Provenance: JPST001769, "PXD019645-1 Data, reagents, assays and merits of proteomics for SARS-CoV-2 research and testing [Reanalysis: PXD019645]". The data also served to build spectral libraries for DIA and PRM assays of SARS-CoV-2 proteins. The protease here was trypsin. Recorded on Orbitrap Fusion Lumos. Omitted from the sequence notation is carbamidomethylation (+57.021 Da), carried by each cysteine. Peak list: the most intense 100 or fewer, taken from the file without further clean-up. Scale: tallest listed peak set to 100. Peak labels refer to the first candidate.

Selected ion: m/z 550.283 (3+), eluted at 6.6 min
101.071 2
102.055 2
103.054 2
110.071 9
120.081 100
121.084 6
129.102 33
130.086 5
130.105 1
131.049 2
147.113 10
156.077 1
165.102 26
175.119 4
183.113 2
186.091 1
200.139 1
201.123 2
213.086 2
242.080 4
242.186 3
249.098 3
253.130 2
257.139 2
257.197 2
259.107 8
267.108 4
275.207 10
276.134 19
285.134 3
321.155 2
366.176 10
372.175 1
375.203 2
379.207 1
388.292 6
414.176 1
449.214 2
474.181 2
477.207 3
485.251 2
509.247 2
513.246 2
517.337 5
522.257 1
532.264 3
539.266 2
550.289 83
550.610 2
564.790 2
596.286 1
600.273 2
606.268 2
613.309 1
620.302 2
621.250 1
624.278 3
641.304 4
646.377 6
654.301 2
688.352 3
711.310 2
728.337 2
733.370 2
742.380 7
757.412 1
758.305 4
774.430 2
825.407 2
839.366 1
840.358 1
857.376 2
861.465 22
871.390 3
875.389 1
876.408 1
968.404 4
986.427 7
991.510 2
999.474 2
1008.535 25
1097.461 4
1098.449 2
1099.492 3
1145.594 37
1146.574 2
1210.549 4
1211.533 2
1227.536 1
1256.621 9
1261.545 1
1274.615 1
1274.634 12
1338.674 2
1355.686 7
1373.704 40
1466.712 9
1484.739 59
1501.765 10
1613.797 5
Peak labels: y1 at 147.113, y2 at 275.207, y3 at 388.292, y4 at 517.337, y5 at 646.377, y6 at 774.430, y7 at 861.465, y8 at 1008.535, y9 at 1145.594, y10 at 1274.634, y11 at 1373.704, y12 at 1501.765, b2 at 276.134, b3 at 375.203, b5 at 641.304, b5++ at 321.155, b10 at 1261.545, y1-H2O at 129.102, y1-NH3 at 130.086, y2-H2O at 257.197, y6-NH3 at 757.412, y6-NH3++ at 379.207, y8-NH3 at 991.510, y9-NH3++ at 564.790, y10-H2O at 1256.621, y11-H2O at 1355.686, y12-H2O++ at 742.380, b2-NH3 at 259.107, b5-NH3 at 624.278, b8-NH3 at 986.427, a5 at 613.309, int. LK at 242.186, int. EH-H2O at 249.098, int. HF-CO at 257.139, int. EH at 267.108, int. HF at 285.134, int. VEH at 366.176, int. EEL at 372.175, int. EHF at 414.176, int. SQEE at 474.181, int. VEHF at 513.246, immonium Q at 101.071, immonium E at 102.055, immonium H at 110.071, immonium F at 120.081, immonium F 13C at 121.084, y1-H2O 13C at 130.105
Candidates, best first:
  FQVEHFSQEELKK (high, 99%)
Molecular formula: C75H113N19O23
Monoisotopic mass: 1647.8257 Da
Intensity explained: 61%
Bond coverage: 12 of 12
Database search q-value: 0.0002